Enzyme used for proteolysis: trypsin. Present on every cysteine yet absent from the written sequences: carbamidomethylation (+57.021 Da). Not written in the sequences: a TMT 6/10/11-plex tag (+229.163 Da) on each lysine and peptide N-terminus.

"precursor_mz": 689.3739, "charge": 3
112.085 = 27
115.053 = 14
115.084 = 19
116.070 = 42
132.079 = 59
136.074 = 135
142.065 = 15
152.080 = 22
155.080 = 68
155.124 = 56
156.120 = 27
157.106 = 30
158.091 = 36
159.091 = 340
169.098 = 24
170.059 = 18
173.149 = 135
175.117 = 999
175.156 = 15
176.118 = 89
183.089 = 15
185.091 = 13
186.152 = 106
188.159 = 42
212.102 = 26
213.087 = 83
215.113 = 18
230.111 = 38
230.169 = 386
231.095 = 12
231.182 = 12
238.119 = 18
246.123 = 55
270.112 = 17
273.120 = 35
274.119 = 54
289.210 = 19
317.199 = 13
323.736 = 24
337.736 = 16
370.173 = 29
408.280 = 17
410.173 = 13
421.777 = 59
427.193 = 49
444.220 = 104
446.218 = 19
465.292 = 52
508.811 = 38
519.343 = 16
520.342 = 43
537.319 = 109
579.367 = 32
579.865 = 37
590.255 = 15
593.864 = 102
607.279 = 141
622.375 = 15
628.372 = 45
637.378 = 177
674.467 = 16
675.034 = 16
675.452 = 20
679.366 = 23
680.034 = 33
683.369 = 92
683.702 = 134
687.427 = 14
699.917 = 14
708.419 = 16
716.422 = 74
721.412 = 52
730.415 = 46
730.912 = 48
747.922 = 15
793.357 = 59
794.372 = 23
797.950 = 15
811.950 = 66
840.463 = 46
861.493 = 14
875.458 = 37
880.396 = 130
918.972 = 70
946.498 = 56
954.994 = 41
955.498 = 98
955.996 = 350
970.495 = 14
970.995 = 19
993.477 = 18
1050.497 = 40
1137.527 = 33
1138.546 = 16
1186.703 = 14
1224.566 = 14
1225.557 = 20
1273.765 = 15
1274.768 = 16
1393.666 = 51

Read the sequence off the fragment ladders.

The precursor sits at m/z 689.3739 with charge 3+, so the neutral mass is 2065.100 Da.

The y ions, taken from the C-terminus, build up from water plus a proton (19.018):
y1 175.117: +156.099 = R
y? 444.220: +269.103 = residues not identified by this step
y? 607.279: +163.059 = Y
y? 793.357: +186.078 = W
y? 880.396: +87.039 = S
y? 993.477: +113.081 = L/I
y? 1050.497: +57.020 = G
y? 1137.527: +87.030 = S
y? 1224.566: +87.039 = S
Going from the last y ion to the whole peptide (MH+): 841.54 = residues not identified by this step

Start at 1.007 (a proton) and follow the b series from the N-terminus:
b1 317.199: +316.192 = S with the terminal +229.16
b2 674.467: +357.268 = K(+229.16)
b? 1273.765: +599.298 = residues not identified by this step

Joining the ladders at b 674.467 and y 1224.566: 168.08 = a gap (could be A + P, in either order)

Partial sequence: SK[168.08 Da]SSGLSWY[269.103 Da]R. Read L as L or I.

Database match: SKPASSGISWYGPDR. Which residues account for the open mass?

- PA: calculated 168.090, observed 168.08
- GPD: calculated 269.101, observed 269.103
Its calculated mass is 2065.100 Da, and the precursor gives 2065.100.

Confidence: 99%
Peak assignments: 112.085 -> imm. R-NH3, 136.074 -> imm. Y, 155.080 -> int GP, 157.106 -> y1-H2O, 158.091 -> y1-NH3, 159.091 -> imm. W, 169.098 -> int PA, 175.117 -> y1, 185.091 -> int PD-CO, 213.087 -> int PD, 230.169 -> cleaved tag, 246.123 -> int SW-CO, 273.120 -> y2-NH3, 274.119 -> int SW, 289.210 -> a1, 317.199 -> b1, 337.736 -> b2^2, 370.173 -> y3-NH3, 421.777 -> b4^2, 427.193 -> y4-NH3, 444.220 -> y4, 465.292 -> b5^2, 508.811 -> b6^2, 537.319 -> b7^2, 590.255 -> y5-NH3, 593.864 -> b8^2, 607.279 -> y5, 628.372 -> b9-H2O^2, 637.378 -> b9^2, 674.467 -> b2, 683.369 -> prec-H2O^3, 683.702 -> prec-NH3^3, 721.412 -> b10-H2O^2, 730.415 -> b10^2, 730.912 -> b10^2 iso1, 793.357 -> y6, 811.950 -> b11^2, 840.463 -> b12^2, 875.458 -> y14^2, 880.396 -> y7, 946.498 -> b14^2, 993.477 -> y8, 1050.497 -> y9, 1137.527 -> y10, 1186.703 -> b8, 1224.566 -> y11, 1273.765 -> b9, 1274.768 -> b9 iso1